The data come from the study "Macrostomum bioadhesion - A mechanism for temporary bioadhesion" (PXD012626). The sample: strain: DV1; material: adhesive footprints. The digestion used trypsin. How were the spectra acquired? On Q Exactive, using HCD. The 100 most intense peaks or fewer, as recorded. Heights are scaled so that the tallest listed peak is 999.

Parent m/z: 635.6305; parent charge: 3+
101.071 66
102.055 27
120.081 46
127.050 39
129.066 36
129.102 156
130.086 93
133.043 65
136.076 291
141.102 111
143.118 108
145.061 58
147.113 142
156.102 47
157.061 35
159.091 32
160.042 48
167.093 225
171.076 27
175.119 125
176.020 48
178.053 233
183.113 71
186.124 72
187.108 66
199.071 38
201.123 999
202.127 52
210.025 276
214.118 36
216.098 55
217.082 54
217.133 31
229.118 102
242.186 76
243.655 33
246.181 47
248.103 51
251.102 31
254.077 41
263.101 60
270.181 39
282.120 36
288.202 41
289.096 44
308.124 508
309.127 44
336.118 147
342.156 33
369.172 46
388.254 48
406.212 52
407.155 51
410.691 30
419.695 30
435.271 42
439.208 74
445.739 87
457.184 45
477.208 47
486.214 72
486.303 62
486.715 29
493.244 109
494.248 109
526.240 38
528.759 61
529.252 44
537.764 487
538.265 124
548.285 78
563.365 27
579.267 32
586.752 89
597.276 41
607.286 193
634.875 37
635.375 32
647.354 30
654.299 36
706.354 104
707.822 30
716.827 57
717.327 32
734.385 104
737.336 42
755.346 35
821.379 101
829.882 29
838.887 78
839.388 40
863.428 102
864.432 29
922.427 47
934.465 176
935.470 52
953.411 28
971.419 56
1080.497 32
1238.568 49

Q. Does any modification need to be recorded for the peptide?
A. Yes (carbamidomethylation on H5 and carbamidomethylation on C15).

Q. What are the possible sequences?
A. DLPFH[Carbamidomethyl]SAGTTDVNSC[Carbamidomethyl]VK
Reliability: 90%

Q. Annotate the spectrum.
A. 147.113 y1, 246.181 y2, 406.212 y3, 493.244 y4, 607.286 y5, 706.354 y6, 821.379 y7, 922.427 y8, 1080.497 y10, 1238.568 y12, 716.827 y13++, 838.887 y15++, 229.118 b2, 129.102 y1-H2O, 130.086 y1-NH3, 707.822 y13-H2O++, 829.882 y15-H2O++, 201.123 a2, 216.098 int SAG, 439.208 int PFH[Carbamidomethyl], 526.240 int PFH[Carbamidomethyl]S, 597.276 int PFH[Carbamidomethyl]SA, 654.299 int PFH[Carbamidomethyl]SAG, 120.081 imm F, 133.043 imm C(cam), 202.127 a2 M+1, 717.327 y13++ M+1, 839.388 y15++ M+1

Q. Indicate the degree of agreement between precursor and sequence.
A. The mass error is -2.0 ppm, as the calculated m/z is 635.6318.

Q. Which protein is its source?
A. WSC domain-containing protein (BOX15_Mlig032065g1, A0A267G580), residues 139 to 155 (shared; other genes: 4).